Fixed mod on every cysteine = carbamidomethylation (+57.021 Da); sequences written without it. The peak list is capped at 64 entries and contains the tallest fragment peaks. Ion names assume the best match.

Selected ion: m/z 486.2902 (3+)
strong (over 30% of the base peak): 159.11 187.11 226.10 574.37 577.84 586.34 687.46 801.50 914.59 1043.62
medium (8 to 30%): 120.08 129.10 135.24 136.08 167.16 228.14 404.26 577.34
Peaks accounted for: 159.11 -> a(2); 187.11 -> b(2); 228.14 -> VQ internal; 404.26 -> y(3); 574.37 -> y(5); 577.34 -> y(10)-H2O 2+; 577.84 -> y(10)-NH3 2+; 586.34 -> y(10) 2+; 687.46 -> y(6); 801.50 -> y(7); 914.59 -> y(8); 1043.62 -> y(9)
Match: VSVQELNIGITKR
Reliability: near certain
Not ruled out: none
Modifications: none; Molecular formula: C63H113N19O20; Precursor mass error: +5.4 ppm; Share of listed intensity explained: 81%; Bonds covered: 8 of 12; Precursor neutral mass: 1455.849 Da

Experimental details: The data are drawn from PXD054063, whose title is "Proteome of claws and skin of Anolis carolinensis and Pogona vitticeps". Species listed for the study: Anolis carolinensis and Pogona vitticeps. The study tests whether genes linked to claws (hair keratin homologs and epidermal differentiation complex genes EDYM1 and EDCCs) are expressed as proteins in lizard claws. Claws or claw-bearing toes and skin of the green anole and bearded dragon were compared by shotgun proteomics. Experimental condition: material: back skin. Proteolytic enzyme: trypsin. Data were collected with HCD fragmentation on Orbitrap Exploris 480.